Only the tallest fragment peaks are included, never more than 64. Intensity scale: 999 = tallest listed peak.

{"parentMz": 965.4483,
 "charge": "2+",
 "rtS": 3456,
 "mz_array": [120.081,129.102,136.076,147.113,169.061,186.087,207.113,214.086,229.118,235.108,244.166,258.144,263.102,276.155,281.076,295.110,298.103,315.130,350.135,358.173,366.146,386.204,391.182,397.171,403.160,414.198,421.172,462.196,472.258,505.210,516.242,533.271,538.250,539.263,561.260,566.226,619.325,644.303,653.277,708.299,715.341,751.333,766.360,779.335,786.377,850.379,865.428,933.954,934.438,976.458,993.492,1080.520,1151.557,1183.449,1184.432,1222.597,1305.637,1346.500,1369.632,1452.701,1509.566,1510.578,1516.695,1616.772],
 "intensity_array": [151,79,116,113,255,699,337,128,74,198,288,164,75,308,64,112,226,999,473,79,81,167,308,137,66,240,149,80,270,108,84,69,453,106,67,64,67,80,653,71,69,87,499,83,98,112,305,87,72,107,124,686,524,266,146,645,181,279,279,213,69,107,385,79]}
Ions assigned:
147.11,y1 +K
276.16,y2 +E
391.18,y3 +D
538.25,y4 +F
653.28,y5 +D
766.36,y6 +L
865.43,y7 +V
993.49,y8 +Q
1080.52,y9 +S
1151.56,y10 +A
1222.60,y11 +A
1369.63,y12 +M[Oxidation]
1516.70,y13 +F
186.09,b2 +GQ
315.13,b3 +E
414.20,b4 +V
708.30,b6 +FM[Oxidation]
779.34,b7 +A
850.38,b8 +A
129.10,y1-H2O
258.14,y2-H2O
976.46,y8-NH3
1305.64,y12-CH4SO
1452.70,y13-CH4SO
169.06,b2-NH3
298.10,b3-NH3
397.17,b4-NH3
644.30,b6-CH4SO
715.34,b7-CH4SO
786.38,b8-CH4SO
386.20,a4
229.12,int EV
235.11,int DF-CO
263.10,int DF
295.11,int FM[Oxidation]
358.17,int AASQ
366.15,int FM[Oxidation]A
120.08,imm(F)
Proposed peptides:
1. GQEVFM[Oxidation]AASQVLDFDEK | 0.99
Molecular formula: C84H128N20O30S | Precursor mass error: -0.3 ppm | Bonds covered: 15 of 16 | Taxon: Homo sapiens | Observed mass: 1928.882 Da | Residues whose order the peaks leave open: G1-Q2

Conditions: The material is from Homo sapiens. Proteins were digested with trypsin. Fragmentation technique: HCD.